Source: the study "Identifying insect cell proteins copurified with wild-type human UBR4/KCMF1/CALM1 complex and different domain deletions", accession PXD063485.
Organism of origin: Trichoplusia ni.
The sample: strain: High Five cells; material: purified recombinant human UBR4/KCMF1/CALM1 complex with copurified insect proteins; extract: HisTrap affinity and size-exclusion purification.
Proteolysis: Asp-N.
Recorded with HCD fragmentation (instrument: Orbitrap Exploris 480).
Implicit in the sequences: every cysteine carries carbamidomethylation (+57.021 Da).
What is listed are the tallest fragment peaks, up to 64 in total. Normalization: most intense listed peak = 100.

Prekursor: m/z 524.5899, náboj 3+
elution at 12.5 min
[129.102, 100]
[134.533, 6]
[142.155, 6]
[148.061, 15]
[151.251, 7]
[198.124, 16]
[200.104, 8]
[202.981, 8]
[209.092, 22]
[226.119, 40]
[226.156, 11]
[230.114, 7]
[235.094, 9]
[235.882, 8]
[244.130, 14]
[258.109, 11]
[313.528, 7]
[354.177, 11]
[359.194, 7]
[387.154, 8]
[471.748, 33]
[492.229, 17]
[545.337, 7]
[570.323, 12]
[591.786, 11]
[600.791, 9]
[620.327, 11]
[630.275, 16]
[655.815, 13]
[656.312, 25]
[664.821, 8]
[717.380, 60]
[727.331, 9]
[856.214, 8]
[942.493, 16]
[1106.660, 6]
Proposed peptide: DKQEEPQPKKESE - confident
Modified residues: none
Chemical formula: C65H106N18O27
Monoisotopic mass: 1570.7475 Da
Precursor mass error: +0.2 ppm
Explained intensity: 64%
Cleavages seen: 9 of 12
From protein: SWI/SNF-related matrix-associated actin-dependent regulator of chromatin subfamily E member 1-like isoform X1 (LOC113500358, A0A7E5W8B8)
Residues whose order the peaks leave open: D1-K2, K10-E11
Annotation:
[129.102, 100] n/a
[134.533, 6] n/a
[142.155, 6] n/a
[148.061, 15] y1+
[151.251, 7] n/a
[198.124, 16] n/a
[200.104, 8] n/a
[202.981, 8] n/a
[209.092, 22] n/a
[226.119, 40] b2-H2O+
[226.156, 11] int PK
[230.114, 7] int QE-CO
[235.094, 9] y2+
[235.882, 8] n/a
[244.130, 14] b2+
[258.109, 11] int QE
[313.528, 7] n/a
[354.177, 11] b3-H2O+
[359.194, 7] y6++
[387.154, 8] int QEE
[471.748, 33] y8++
[492.229, 17] y4+
[545.337, 7] n/a
[570.323, 12] int PKKES
[591.786, 11] y10-H2O++
[600.791, 9] y10++
[620.327, 11] y5+
[630.275, 16] b5+
[655.815, 13] y11-H2O++
[656.312, 25] y11-NH3++
[664.821, 8] y11++
[717.380, 60] y6+
[727.331, 9] b6+
[856.214, 8] n/a
[942.493, 16] y8+
[1106.660, 6] n/a